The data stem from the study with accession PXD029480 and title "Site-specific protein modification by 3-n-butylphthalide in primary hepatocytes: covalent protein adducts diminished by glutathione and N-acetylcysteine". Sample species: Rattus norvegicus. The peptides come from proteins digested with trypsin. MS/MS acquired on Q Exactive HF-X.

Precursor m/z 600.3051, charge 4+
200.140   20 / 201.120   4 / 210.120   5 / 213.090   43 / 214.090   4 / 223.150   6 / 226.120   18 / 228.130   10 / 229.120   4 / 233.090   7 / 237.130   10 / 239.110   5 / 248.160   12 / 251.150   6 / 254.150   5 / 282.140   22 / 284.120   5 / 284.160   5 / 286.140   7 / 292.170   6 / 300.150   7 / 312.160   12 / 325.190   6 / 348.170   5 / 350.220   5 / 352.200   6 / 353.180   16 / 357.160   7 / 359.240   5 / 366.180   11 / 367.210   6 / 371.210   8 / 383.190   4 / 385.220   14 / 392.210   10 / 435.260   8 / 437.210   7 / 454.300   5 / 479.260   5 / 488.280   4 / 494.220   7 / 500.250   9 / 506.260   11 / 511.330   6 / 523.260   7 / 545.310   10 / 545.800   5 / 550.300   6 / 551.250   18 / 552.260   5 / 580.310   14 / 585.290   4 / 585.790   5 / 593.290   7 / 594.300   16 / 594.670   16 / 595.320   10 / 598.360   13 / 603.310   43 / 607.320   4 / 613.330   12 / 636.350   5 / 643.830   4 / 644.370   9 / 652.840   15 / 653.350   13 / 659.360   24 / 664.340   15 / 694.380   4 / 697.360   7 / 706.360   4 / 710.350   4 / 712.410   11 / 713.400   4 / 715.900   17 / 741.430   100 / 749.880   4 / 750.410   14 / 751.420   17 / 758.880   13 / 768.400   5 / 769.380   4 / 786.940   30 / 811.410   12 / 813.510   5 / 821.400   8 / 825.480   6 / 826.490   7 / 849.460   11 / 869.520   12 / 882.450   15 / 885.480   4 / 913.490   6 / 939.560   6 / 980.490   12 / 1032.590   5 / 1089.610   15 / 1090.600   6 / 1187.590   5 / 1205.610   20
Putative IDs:
1. GGAEVHIFAPDVPQMHVIDHTK [0.99]
Modified residues: none
Error: +0.6 ppm
Bond coverage: 14 of 21
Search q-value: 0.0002
Matched peaks:
603.31 → y10^2
1205.61 → y10
551.25 → b6
594.30 → y10-H2O^2
652.84 → y11^2
882.45 → b9
664.34 → b7
385.22 → y3
758.88 → y13^2
811.41 → b8
980.49 → y8
613.33 → y5
248.16 → y2
849.46 → y7
366.18 → internal-EVH
712.41 → y6
506.26 → y13^3
595.32 → y5-H2O
500.25 → y4
523.26 → a6
494.22 → internal-PQMH
357.16 → internal-PQM
593.29 → internal-PQMHV
367.21 → y3-H2O
325.19 → internal-VPQ
350.22 → internal-VHI
1187.59 → y10-H2O
479.26 → internal-EVHI
636.35 → a7
710.35 → y12^2
749.88 → y13-H2O^2
383.19 → internal-APDV
694.38 → y6-H2O
643.83 → y11-H2O^2